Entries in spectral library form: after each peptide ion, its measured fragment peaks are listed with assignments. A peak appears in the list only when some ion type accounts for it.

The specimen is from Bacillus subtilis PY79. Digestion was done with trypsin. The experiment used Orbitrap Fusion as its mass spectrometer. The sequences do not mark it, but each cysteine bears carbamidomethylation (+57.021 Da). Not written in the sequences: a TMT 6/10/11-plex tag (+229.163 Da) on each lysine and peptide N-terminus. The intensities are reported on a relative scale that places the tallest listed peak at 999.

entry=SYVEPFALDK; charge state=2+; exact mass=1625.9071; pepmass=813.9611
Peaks
230.171=999 = whole tag
245.129=87 = int. PF
289.208=119 = a1
316.166=110 = int. PFA
317.203=430 = b1
376.277=823 = y1
452.272=300 = a2
480.267=764 = b2
491.304=252 = y2
551.341=243 = a3
579.336=524 = b3
604.388=186 = y3
675.426=188 = y4
680.384=198 = a4
708.379=692 = b4
805.432=85 = b5
822.494=91 = y5
919.547=594 = y6
924.504=111 = a6
952.500=174 = b6
1023.536=154 = b7
1048.590=116 = y7
Probability correct: 99%